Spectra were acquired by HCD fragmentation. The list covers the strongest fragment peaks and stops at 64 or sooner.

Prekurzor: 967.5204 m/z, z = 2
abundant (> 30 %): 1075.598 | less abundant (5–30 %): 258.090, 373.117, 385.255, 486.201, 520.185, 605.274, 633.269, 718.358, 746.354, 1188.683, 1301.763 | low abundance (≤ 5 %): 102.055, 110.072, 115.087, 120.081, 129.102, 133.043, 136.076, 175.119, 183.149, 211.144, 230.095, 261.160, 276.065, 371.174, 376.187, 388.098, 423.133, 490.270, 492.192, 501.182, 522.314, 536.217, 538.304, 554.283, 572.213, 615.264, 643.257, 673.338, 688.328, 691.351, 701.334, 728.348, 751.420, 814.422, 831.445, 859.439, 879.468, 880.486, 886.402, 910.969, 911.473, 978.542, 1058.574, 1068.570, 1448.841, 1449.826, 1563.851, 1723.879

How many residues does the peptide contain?
Number of residues: 16.

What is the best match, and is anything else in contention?
IPC(cam)DFLIPVQTQHPIR
Estimated confidence: 99%

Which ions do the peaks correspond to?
{"H immonium": 110.072, "F immonium": 120.081, "C(cam) immonium": 133.043, "y1": 175.119, "a2": 183.149, "b2": 211.144, "int(PC(cam)-CO)": 230.095, "int(PC(cam))": 258.090, "int(FL)": 261.160, "int(C(cam)D)": 276.065, "b3": 371.174, "int(PC(cam)D)": 373.117, "int(DFL)": 376.187, "y3": 385.255, "int(C(cam)DF)": 423.133, "b4": 486.201, "int(PC(cam)DF)": 520.185, "y4": 522.314, "int(C(cam)DFL)": 536.217, "y9++": 538.304, "a5": 605.274, "b5-H2O": 615.264, "b5": 633.269, "int(PVQTQH)": 691.351, "a6": 718.358, "b6-H2O": 728.348, "b6": 746.354, "y6": 751.420, "a7": 831.445, "b7": 859.439, "y15++": 910.969, "y15++ isotope": 911.473, "y8": 978.542, "y9-NH3": 1058.574, "y9": 1075.598, "y10": 1188.683, "y11": 1301.763, "y12": 1448.841, "y13": 1563.851, "y14": 1723.879}

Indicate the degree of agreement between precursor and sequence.
The calculated m/z equals 967.5195; accordingly, the error equals +1.0 ppm.

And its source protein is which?
Glucose-6-phosphate isomerase (GPI, P06744), residues 402 to 417.

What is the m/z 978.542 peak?
Identity of m/z 978.542: y8 - the last 8 residues (VQTQHPIR), charge 1+.